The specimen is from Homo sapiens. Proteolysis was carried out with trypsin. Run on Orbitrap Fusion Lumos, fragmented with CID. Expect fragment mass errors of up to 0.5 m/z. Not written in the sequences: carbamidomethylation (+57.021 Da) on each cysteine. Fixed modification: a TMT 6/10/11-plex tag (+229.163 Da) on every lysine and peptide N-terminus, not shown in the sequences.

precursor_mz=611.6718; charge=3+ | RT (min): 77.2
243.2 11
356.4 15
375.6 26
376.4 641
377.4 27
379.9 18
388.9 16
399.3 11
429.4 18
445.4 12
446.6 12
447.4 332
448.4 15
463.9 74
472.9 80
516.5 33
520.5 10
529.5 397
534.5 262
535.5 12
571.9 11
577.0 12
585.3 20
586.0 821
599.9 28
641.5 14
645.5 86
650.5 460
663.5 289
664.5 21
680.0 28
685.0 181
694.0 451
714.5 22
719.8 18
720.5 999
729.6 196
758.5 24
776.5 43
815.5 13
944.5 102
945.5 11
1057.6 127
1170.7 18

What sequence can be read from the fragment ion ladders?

Converting the precursor at m/z 611.6718 (3+) to neutral mass gives 1831.994 Da.

y ladder from the C-terminus, baseline water + proton = 19.018:
y1 376.4: +357.4 = K(+229.16)
y2 447.4: +71.0 = A
y3 534.5: +87.1 = S
y4 663.5: +129.0 = E
y5 776.5: +113.0 = L/I
Gap between the last y ion and the whole peptide (MH+): 1056.5 = a gap that this step does not resolve

b series, read from the N-terminus, starting from a proton (1.007):
b? 714.5: +713.5 = a gap that this step does not resolve
b? 815.5: +101.0 = T
b? 944.5: +129.0 = E
b? 1057.6: +113.1 = L/I
b? 1170.7: +113.1 = L/I

Partial sequence: [713.5 Da]TELLESAK. L stands for leucine or isoleucine, which have the same mass.

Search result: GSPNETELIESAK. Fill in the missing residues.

713.5 = [TMT6plex]-GSPNE (calculated 713.355)
Its calculated mass is 1831.993 Da, and the precursor gives 1831.994.

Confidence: confident
Assigned peaks:
376.4,y1
447.4,y2
534.5,y3
663.5,y4
776.5,y5
714.5,b5
815.5,b6
944.5,b7
472.9,b7++
1057.6,b8
529.5,b8++
1170.7,b9
586.0,b9++
650.5,b10++
694.0,b11++
729.6,b12++
516.5,y3-H2O
645.5,y4-H2O
758.5,y5-H2O
463.9,b7-H2O++
685.0,b11-H2O++
720.5,b12-H2O++
377.4,y1 13C
448.4,y2 13C
535.5,y3 13C
664.5,y4 13C
945.5,b7 13C